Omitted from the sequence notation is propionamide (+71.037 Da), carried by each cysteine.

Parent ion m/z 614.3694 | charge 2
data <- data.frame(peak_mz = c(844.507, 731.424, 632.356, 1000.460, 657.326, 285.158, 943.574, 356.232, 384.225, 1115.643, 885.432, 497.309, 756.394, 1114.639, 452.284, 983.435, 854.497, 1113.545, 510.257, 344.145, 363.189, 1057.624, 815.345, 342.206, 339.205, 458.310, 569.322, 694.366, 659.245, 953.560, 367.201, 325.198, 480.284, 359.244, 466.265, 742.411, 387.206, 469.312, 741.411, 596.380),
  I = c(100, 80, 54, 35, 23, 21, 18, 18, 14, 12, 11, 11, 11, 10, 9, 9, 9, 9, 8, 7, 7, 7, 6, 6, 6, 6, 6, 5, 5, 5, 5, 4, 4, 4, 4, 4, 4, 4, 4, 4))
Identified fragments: 359.244 y3, 458.310 y4, 632.356 y5, 731.424 y6, 844.507 y7, 943.574 y8, 1057.624 y9, 1114.639 y10, 285.158 b3, 384.225 b4, 497.309 b5, 596.380 b6, 367.201 b4-NH3, 480.284 b5-NH3, 356.232 a4, 469.312 a5, 387.206 int. LVC, 1115.643 y10 13C
Call: LGNVLVCVLAR, 99%
Formula: C54H98N16O14S
Matched intensity: 66%
Bond coverage: 8 of 10
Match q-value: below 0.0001
Protein's organism: Homo sapiens
Neutral mass: 1226.724 Da
Peptide ends: one end was not made by the enzyme

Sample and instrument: organism=Homo sapiens. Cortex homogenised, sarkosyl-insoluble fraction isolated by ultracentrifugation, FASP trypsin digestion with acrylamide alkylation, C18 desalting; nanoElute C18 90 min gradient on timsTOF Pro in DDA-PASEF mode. Experimental condition: material: cerebral cortex; clinical group: chronic traumatic encephalopathy; extract: sarkosyl-insoluble fraction. Digestion protease: trypsin. Instrument: timsTOF Pro.